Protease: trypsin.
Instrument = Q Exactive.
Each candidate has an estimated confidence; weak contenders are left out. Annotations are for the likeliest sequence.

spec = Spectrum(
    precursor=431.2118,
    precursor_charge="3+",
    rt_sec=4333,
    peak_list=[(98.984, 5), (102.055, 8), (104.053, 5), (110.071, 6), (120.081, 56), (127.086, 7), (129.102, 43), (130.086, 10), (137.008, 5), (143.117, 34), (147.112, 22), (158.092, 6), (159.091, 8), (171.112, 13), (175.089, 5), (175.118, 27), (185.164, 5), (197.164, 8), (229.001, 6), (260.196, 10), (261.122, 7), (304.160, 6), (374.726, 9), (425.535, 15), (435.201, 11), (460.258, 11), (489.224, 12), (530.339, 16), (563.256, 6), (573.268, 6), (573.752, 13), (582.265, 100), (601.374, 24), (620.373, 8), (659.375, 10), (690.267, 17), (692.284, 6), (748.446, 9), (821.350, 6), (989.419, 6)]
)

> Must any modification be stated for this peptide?
Nope.

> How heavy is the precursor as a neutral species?
It comes to 1290.614 Da, via (m/z − 1.00728) × 3.

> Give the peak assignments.
- y(1) +R, 175.118
- y(2) +E, 304.160
- y(3) +M, 435.201
- y(4) +Q, 563.256
- y(6) +EE, 821.350
- y(7)²⁺ +R, 489.224
- y(8)²⁺ +W, 582.265
- b(2)²⁺ +KW, 158.092
- y(8)-NH3²⁺, 573.752
- parent-NH3³⁺, 425.535
- imm E, 102.055
- imm M, 104.053
- imm W, 159.091

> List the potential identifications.
KWREEQMER - very strong, 99%

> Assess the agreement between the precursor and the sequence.
Calc. m/z 431.2119, error -0.3 ppm.